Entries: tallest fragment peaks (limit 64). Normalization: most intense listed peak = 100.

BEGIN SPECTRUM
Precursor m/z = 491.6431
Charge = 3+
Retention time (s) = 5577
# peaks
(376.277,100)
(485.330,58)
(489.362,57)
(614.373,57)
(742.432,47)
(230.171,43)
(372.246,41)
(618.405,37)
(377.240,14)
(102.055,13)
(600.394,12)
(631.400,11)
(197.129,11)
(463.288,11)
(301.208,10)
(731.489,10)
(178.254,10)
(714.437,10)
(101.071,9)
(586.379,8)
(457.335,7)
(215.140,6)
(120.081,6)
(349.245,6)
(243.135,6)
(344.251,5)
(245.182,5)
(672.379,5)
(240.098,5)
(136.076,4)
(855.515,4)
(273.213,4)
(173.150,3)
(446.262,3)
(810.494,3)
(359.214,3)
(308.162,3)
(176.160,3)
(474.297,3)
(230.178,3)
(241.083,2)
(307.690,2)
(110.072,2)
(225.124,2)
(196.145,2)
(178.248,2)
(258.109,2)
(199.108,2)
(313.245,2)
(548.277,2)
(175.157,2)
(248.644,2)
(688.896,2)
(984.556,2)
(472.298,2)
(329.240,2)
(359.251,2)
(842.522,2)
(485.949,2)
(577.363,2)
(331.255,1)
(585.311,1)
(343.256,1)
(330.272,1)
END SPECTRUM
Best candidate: [TMT6plex]-AALEQLELK[TMT6plex], 0.99
Formula: C61[13C]8H119N13[15N]2O19 | Calculated monoisotopic mass: 1471.9016 Da | Bonds covered: 8 of 8 | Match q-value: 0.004 | Source protein: Nicotinate-nucleotide--dimethylbenzimidazole phosphoribosyltransferase (cobT, B8G2F3) | Residues: 316-324 | Protein's organism: Desulfitobacterium hafniense | Observed mass: 1471.907 Da | Order not fixed by the main ion series: none
Annotation: Imm-Q = 101.071 | Imm-E = 102.055 | int(LE-CO) = 215.140 | int(LE-H2O) = 225.124 | cleaved tag = 230.171 | int(EQ-H2O) = 240.098 | int(LE) = 243.135 | y2++ = 245.182 | int(EQ) = 258.109 | a1+ = 273.213 | b1+ = 301.208 | a2+ = 344.251 | y1-NH3+ = 359.251 | b2+ = 372.246 | y1+ = 376.277 | a3+ = 457.335 | b3+ = 485.330 | y2+ = 489.362 | a4+ = 586.379 | y3-H2O+ = 600.394 | b4+ = 614.373 | y3+ = 618.405 | a5+ = 714.437 | y4+ = 731.489 | b5+ = 742.432 | y5-NH3+ = 842.522 | b6+ = 855.515 | b7+ = 984.556

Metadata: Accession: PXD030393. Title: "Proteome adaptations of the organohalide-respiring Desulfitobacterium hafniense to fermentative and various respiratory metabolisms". The sample was obtained from Desulfitobacterium hafniense DCB-2. Conditions of this sample: strain: DCB-2; material: cells; extract: OFF-Gel peptide fraction; fraction: 02. The protease here was trypsin. Mass spectrometer: Orbitrap Fusion Lumos. Fragmentation method: HCD.